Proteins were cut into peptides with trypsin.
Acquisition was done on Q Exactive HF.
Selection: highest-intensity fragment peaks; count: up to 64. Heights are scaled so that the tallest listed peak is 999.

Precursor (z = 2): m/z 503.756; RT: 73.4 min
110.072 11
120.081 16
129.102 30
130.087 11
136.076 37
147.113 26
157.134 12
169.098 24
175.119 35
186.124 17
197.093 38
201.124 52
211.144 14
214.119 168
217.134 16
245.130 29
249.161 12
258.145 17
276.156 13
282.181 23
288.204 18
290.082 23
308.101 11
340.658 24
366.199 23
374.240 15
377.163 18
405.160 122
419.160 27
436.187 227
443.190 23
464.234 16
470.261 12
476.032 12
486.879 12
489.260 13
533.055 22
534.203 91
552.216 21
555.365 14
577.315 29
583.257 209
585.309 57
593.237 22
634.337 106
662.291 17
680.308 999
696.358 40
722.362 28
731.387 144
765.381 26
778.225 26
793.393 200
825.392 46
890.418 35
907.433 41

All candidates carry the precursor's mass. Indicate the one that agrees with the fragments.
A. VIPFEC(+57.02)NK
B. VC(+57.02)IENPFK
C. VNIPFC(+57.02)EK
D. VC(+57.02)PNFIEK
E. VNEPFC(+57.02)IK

(C)
Matched b and y ions by option: 2 for A, 2 for B, 9 for C, 3 for D and 4 for E.

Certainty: 0.99
Interpreted peaks: 680.308 [y(5)] | 436.187 [y(3)] | 583.257 [y(4)] | 793.393 [y(6)] | 214.119 [b(2)] | 405.160 [internal PFC(+57.02)] | 534.203 [internal PFC(+57.02)E] | 907.433 [y(7)] | 197.093 [b(2)-NH3] | 129.102 [y(1)-H2O] | 245.130 [internal PF] | 419.160 [y(3)-NH3] | 147.113 [y(1)] | 340.658 [y(5)++] | 290.082 [internal C(+57.02)E] | 186.124 [a(2)] | 258.145 [y(2)-H2O] | 217.134 [internal PF-CO] | 120.081 [immonium F] | 211.144 [internal IP] | 276.156 [y(2)] | 130.087 [y(1)-NH3]